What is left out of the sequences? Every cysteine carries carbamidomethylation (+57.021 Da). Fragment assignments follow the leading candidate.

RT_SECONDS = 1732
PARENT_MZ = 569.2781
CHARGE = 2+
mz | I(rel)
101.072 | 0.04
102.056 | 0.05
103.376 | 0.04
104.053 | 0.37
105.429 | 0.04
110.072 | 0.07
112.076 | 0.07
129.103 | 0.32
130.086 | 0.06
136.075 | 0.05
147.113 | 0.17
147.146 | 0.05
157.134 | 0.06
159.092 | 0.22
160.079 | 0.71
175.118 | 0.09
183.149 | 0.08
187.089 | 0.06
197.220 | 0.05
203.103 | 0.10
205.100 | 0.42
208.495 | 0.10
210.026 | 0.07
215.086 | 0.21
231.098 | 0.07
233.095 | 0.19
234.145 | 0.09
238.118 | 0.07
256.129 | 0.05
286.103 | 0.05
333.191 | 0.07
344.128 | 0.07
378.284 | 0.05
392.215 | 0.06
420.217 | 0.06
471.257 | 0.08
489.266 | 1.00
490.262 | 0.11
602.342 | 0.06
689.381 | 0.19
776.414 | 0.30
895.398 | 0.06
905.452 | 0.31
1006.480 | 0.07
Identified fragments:
147.113	y1
234.145	y2
392.215	y4
489.266	y5
602.342	y6
689.381	y7
776.414	y8
905.452	y9
233.095	b2
129.103	y1-H2O
130.086	y1-NH3
471.257	y5-H2O
215.086	b2-H2O
344.128	b3-H2O
205.100	a2
203.103	int(TE-CO)
231.098	int(TE)
238.118	int(PSA-H2O)
256.129	int(PSA)
102.056	imm(E)
104.053	imm(M)
Proposed peptide: MTESSLPSASK
Estimated confidence: secure
Also possible: none in contention
Precursor error: +2.9 ppm; Matched intensity: 65%; Bonds covered: 8 of 10; Source protein: Myosin-11 (MYH11, P35749); Species: Homo sapiens

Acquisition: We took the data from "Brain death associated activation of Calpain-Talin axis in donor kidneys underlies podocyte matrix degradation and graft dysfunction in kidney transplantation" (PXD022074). Species of origin: Homo sapiens. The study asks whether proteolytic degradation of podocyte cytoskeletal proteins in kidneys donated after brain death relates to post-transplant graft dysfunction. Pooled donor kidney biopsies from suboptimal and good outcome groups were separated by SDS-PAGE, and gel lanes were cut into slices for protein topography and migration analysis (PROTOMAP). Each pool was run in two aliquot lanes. The sample: run type: fraction series; material: kidney cortex biopsy, pooled; fraction: gel slice 04. Peptides were generated by digestion with trypsin. Instrument = Q Exactive HF.